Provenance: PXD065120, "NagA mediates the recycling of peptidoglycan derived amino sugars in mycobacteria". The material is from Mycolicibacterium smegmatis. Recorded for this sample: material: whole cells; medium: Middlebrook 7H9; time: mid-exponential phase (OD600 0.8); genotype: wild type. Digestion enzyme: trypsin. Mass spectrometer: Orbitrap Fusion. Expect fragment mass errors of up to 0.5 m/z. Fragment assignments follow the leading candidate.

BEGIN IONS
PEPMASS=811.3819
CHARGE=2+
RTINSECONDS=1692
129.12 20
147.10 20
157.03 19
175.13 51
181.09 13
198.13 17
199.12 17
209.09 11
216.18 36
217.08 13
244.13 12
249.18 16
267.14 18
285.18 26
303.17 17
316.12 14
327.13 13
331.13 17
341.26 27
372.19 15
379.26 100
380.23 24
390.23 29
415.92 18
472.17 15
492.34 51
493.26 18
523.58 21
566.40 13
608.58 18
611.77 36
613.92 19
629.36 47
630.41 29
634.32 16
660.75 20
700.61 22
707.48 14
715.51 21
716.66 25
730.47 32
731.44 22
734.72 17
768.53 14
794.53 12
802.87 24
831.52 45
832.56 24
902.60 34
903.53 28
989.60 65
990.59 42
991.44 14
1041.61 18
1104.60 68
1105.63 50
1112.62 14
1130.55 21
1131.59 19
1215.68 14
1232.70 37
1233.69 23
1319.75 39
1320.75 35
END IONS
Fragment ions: 379.26 = y3 +GFR; 492.34 = y4 +I; 629.36 = y5 +H; 730.47 = y6 +T; 831.52 = y7 +T; 902.60 = y8 +A; 989.60 = y9 +S; 1104.60 = y10 +D; 1232.70 = y11 +Q; 1319.75 = y12 +S; 303.17 = b3 +SSQ; 390.23 = b4 +S; 1130.55 = b11; 1215.68 = y11-NH3; 157.03 = b2-H2O; 285.18 = b3-H2O; 372.19 = b4-H2O; 1112.62 = b11-H2O; 147.10 = a2; 175.13 = b2 or y1; 715.51 = y13-H2O 2+ or b14-H2O 2+; 380.23 = y3 M+1; 493.26 = y4 M+1; 832.56 = y7 M+1; 990.59 = y9 M+1; 1105.63 = y10 M+1; 1131.59 = b11 M+1; 1233.69 = y11 M+1; 1320.75 = y12 M+1
Leading candidate: SSQSQDSATTHIGFR (almost certain, 99%)
Elemental formula: C66H104N22O26; Calculated mass: 1620.7492 Da; Precursor error: +0.0 ppm; Explained intensity: 60%; Bond coverage: 10 of 14; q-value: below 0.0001; Protein match: Sulfatase-modifying factor 1 (MSMEI_1192, I7FFM8); Protein's organism: Mycolicibacterium smegmatis; Residues the ladder does not order: S1-Q3, G13-R15